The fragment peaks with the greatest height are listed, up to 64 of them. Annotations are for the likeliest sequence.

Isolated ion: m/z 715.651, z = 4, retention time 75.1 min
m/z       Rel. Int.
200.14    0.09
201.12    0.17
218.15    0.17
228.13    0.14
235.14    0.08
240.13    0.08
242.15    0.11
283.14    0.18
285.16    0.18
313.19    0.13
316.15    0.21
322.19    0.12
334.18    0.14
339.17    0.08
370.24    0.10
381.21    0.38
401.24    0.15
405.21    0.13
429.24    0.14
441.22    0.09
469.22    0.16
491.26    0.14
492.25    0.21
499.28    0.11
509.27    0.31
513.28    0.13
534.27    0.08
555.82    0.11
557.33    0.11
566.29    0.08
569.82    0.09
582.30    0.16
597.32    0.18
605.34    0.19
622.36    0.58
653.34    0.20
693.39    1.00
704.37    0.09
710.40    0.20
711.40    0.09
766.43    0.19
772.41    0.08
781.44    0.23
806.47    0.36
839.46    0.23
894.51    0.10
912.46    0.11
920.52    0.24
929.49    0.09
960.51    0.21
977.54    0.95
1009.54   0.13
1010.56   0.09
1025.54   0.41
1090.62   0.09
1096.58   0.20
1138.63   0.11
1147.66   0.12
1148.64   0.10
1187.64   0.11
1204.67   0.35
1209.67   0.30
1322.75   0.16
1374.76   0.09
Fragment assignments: 218.15 y2 +AK | 381.21 y3 +Y | 509.27 y4 +Q | 622.36 y5 +L | 693.39 y6 +A | 806.47 y7 +L | 920.52 y8 +N | 977.54 y9 +G | 1090.62 y10 +L | 1147.66 y11 +G | 1204.67 y12 +G | 201.12 b2 +IS | 316.15 b3 +D | 429.24 b4 +I | 557.33 b5 +K | 711.40 b7 +PG | 839.46 b8 +Q | 1025.54 b9 +W | 513.28 b9^2 | 1138.63 b10 +I | 569.82 b10^2 | 1209.67 b11 +A | 605.34 b11^2 | 1322.75 b12 +I | 200.14 y2-18 | 491.26 y4-18 | 492.25 y4-17 | 960.51 y9-17 | 1187.64 y12-17 | 401.24 a4 | 228.13 int NL | 242.15 int LQ | 283.14 int PGQ | 285.16 int LGN | 313.19 int ALQ | 334.18 int IYG | 405.21 int LQY | 469.22 int PGQW | 582.30 int PGQWI | 653.34 int PGQWIA
Top hit: ISDIKPGQWIAIYGLGGLGNLALQYAK (prob. 99%)
Mods: none; Elemental formula: C134H211N33O36; Theoretical neutral mass: 2858.5695 Da; Observed mass: 2858.575 Da

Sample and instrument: Cleaved with trypsin. Spectra were acquired by HCD fragmentation; the instrument was Q Exactive HF.